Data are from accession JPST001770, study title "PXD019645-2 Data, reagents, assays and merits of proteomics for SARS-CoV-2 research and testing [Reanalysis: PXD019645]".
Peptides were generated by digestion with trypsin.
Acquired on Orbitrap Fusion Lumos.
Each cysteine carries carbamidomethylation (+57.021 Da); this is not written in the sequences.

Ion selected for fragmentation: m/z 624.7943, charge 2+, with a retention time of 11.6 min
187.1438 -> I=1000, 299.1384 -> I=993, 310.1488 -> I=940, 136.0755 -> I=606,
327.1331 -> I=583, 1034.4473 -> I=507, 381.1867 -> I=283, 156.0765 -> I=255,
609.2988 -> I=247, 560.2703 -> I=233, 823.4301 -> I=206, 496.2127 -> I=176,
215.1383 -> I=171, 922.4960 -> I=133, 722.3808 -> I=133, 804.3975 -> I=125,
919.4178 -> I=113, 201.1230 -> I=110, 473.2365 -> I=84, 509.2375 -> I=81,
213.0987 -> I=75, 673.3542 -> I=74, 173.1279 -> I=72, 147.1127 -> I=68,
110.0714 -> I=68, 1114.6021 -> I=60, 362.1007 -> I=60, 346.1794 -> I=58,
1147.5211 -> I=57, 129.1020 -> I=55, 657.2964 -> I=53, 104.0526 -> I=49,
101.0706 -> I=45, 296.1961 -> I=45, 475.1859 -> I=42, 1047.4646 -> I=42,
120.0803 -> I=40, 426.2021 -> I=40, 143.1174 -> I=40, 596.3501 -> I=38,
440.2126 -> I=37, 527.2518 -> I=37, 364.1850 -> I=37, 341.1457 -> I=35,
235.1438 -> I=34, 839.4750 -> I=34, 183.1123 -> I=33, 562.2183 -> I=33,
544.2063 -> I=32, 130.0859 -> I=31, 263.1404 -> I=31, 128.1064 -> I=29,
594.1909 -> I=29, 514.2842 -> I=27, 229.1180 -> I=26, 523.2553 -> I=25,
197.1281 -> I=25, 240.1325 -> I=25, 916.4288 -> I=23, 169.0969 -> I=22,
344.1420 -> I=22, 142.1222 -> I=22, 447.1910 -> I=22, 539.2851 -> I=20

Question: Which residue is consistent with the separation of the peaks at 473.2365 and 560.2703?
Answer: For a gap of 87.0338, the match is serine (S), with residue mass 87.0320.

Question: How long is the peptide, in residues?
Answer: 10 residues long.

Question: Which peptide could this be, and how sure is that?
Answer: TLDDMISYYK, probability 99%

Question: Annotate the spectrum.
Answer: [(104.0526, "immonium M"), (129.1020, "y1-H2O"), (130.0859, "y1-NH3"), (136.0755, "immonium Y"), (147.1127, "y1"), (187.1438, "a2"), (197.1281, "b2-H2O"), (215.1383, "b2"), (344.1420, "internal-LDD"), (362.1007, "internal-DDM"), (364.1850, "internal-ISY"), (447.1910, "internal-DMIS"), (473.2365, "y3"), (475.1859, "internal-LDDM"), (527.2518, "internal-ISYY"), (560.2703, "y4"), (673.3542, "y5"), (804.3975, "y6"), (919.4178, "y7"), (1034.4473, "y8"), (1147.5211, "y9")]

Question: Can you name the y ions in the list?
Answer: y1, y3, y4, y5, y6, y7, y8 and y9.